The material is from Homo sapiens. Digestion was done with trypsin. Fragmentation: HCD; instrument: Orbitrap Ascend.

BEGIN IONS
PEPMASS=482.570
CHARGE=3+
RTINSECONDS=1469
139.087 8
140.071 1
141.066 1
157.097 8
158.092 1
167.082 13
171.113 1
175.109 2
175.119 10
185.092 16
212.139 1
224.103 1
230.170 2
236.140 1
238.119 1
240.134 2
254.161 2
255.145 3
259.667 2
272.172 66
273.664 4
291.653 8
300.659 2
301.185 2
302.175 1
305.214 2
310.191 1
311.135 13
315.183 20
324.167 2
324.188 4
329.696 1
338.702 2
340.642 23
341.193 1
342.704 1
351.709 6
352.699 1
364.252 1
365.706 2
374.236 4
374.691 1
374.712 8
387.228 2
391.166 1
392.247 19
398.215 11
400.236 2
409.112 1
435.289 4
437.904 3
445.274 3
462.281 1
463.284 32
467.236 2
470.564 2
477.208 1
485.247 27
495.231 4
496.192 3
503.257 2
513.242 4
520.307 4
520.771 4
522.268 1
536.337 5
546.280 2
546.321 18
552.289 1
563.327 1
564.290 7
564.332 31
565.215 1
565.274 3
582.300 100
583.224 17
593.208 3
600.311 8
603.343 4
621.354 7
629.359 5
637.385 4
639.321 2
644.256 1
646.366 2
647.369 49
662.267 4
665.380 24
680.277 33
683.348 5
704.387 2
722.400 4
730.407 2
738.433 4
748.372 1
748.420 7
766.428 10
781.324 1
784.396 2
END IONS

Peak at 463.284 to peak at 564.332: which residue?
The difference is 101.048, which corresponds to threonine (T), residue mass 101.048.

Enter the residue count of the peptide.
11 residues in total.

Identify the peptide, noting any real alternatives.
[TMTpro]-SATTTPSGS[Phospho]PR
Posterior probability: 99%
Alternatives: none found

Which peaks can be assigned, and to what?
175.119 y1 +R
272.172 y2 +P
496.192 y4 +GS[Phospho]
583.224 y5 +S
680.277 y6 +P
340.642 y6^2
781.324 y7 +T
391.166 y7^2
392.247 b1 +[TMTpro]-S
463.284 b2 +A
564.332 b3 +T
665.380 b4 +T
766.428 b5 +T
158.092 y1-NH3
254.161 y2-H2O
255.145 y2-NH3
341.193 y3-H3PO4
398.215 y4-H3PO4
485.247 y5-H3PO4
565.215 y5-H2O
582.300 y6-H3PO4
662.267 y6-H2O
291.653 y6-H3PO4^2
683.348 y7-H3PO4
784.396 y8-H3PO4
445.274 b2-H2O
546.321 b3-H2O
647.369 b4-H2O
748.420 b5-H2O
364.252 a1
435.289 a2
536.337 a3
637.385 a4
738.433 a5
157.097 PS-CO internal
167.082 PS-H2O internal
185.092 PS internal
409.112 PSGS[Phospho] internal
305.214 cleaved tag

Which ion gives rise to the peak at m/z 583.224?
The peak at m/z 583.224 is the ion y5, which here means the last 5 residues (SGSPR), charge 1+.

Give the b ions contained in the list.
b1, b2, b3, b4 and b5.